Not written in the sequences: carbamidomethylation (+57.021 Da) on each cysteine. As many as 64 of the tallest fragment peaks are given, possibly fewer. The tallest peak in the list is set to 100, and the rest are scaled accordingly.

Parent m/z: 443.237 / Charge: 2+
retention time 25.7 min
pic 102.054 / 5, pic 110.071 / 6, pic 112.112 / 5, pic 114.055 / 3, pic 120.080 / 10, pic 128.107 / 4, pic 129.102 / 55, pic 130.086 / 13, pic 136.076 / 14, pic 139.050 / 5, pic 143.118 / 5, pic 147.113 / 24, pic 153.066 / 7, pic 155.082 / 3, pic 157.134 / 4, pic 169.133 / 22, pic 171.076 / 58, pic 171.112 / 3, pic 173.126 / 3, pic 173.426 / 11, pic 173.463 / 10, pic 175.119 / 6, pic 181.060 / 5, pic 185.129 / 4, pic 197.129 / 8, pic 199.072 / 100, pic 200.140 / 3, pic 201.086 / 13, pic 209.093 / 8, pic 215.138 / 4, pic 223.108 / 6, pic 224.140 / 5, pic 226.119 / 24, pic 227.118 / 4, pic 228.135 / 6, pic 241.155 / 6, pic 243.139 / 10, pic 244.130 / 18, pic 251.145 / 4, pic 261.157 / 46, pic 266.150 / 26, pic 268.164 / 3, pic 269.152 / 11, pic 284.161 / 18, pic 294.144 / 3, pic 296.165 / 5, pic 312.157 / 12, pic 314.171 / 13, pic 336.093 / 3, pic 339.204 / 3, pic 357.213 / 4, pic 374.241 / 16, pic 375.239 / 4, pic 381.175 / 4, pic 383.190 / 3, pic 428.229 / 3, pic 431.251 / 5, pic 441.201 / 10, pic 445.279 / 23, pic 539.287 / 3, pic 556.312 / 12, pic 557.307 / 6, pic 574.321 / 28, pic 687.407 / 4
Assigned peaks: {"y1 +K": 147.11, "y2 +N": 261.16, "y3 +L": 374.24, "y4 +A": 445.28, "y5 +E": 574.32, "y6 +L": 687.41, "b2 +[Delta:H(2)C(2)]-DG": 199.07, "b3 +L": 312.16, "b4 +E": 441.20, "y1-H2O": 129.10, "y1-NH3": 130.09, "y2-NH3": 244.13, "y3-NH3": 357.21, "y5-H2O": 556.31, "b2-H2O": 181.06, "b3-H2O": 294.14, "a1": 114.06, "a2": 171.08, "a3": 284.16, "int(GL-CO)": 143.12, "int(AL-CO)": 157.13, "int(GL)": 171.11, "int(AL)": 185.13, "int(LN-CO)": 200.14, "int(EA)": 201.09, "int(LN)": 228.14, "int(LEA)": 314.17, "immonium E": 102.05}
Candidate: [Delta:H(2)C(2)]-DGLEALNK
Chance of being right: 85%
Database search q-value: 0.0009
Source protein: Alcohol dehydrogenase, iron-dependent (HMPREF0397_0443, D5RB58)
Protein positions: 77-84
Organism: Fusobacterium nucleatum
Precursor neutral mass: 884.459 Da

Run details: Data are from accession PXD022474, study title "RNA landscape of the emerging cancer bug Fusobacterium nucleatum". Biological source: Fusobacterium nucleatum subsp. nucleatum ATCC 23726. Conditions of this sample: strain: ATCC 23726. The peptides come from proteins digested with trypsin. Measured on Orbitrap Fusion (HCD).